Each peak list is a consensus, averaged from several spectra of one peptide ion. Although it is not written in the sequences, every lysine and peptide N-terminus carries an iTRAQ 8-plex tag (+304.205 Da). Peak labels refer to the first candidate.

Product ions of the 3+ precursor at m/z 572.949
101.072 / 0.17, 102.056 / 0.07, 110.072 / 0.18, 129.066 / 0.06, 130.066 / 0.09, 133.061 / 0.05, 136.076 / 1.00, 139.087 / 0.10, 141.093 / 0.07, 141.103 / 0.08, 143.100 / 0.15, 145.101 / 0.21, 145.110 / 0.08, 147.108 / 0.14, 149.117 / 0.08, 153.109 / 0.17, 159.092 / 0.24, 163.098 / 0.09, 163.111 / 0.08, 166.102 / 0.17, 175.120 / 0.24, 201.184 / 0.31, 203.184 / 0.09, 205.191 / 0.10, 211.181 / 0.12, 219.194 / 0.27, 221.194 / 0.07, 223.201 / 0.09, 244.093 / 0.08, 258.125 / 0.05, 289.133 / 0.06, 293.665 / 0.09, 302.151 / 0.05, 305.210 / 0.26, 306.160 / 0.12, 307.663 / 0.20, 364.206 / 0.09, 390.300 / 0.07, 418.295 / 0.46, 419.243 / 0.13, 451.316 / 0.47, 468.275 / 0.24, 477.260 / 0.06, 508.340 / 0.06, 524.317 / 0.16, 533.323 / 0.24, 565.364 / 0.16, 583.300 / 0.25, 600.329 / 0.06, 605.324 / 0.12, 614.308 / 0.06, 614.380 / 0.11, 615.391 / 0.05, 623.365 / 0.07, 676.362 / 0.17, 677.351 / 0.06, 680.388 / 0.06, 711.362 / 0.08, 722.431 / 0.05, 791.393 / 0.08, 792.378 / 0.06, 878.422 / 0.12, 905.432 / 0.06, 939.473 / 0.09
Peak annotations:
| m/z | ion |
|---|---|
| 175.120 | y1 |
| 306.160 | y2 |
| 419.243 | y3 |
| 605.324 | y4 |
| 676.362 | y5 |
| 791.393 | y6 |
| 878.422 | y7 |
| 468.275 | b1 |
| 583.300 | b2 |
| 711.362 | b3 |
| 289.133 | y2-NH3 |
| 101.072 | imm. Q |
| 136.076 | imm. Y |
| 159.092 | imm. W |
| 305.210 | tag ion |
Peptide: YDQQSDAWIMR (very strong, 99%)
Chemical formula: C68[13C]7H113N20[15N]O23S
Monoisotopic mass: 1715.8244 Da
Matched intensity: 36%
Bond coverage: 10 of 10
Protein's organism: Escherichia coli
Stretches of unproven order: none

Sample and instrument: The origin of the sample is Escherichia coli. Fragmentation | HCD.